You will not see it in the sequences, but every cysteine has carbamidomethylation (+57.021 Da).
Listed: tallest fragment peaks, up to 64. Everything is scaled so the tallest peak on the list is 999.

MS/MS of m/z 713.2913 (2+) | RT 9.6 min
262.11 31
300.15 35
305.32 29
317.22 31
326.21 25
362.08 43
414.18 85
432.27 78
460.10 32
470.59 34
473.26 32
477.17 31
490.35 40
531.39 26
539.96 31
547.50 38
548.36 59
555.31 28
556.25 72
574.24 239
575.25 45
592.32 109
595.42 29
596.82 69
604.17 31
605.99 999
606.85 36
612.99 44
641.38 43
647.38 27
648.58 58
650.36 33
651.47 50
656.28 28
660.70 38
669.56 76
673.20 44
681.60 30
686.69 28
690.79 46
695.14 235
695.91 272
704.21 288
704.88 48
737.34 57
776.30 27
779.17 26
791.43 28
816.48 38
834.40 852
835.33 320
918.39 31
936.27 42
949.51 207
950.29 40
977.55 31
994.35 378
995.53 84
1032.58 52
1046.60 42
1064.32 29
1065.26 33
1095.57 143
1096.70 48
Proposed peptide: GGSETCPSCQGTGK
Confidence: 0.99
PTMs: only the fixed ones | Formula: C53H88N18O24S2 | Explained intensity: 49% | Cleavages seen: 8 of 13 | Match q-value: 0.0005 | From protein: Uncharacterized protein YuiA (yuiA, O32110) | Protein positions: 26-39 | Specificity: one end was not made by the enzyme | Residues whose order the peaks leave open: G1-E4, T12-K14
Matched peaks: 305.32 y3 | 490.35 y5 | 650.36 y6 | 737.34 y7 | 834.40 y8 | 994.35 y9 | 1095.57 y10 | 432.27 b5 | 592.32 b6 | 776.30 b8 | 936.27 b9 | 1064.32 b10 | 473.26 y5-NH3 | 816.48 y8-H2O | 414.18 b5-H2O | 574.24 b6-H2O | 918.39 b9-H2O | 704.21 p-H2O²⁺ | 575.25 b6-H2O M+1 | 835.33 y8 M+1 | 995.53 y9 M+1 | 1096.70 y10 M+1

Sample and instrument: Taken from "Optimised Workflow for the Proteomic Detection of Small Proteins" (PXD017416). Sampled organism(s): Bacillus subtilis subsp. subtilis str. 168. Sample details: strain: 168 trp+; material: cells (intracellular proteins); extract: Lys-C digest; method: LTQ Orbitrap Elite, CID. The experiment used CID for fragmentation. Fragment masses are of low resolution, good to about 0.5 m/z.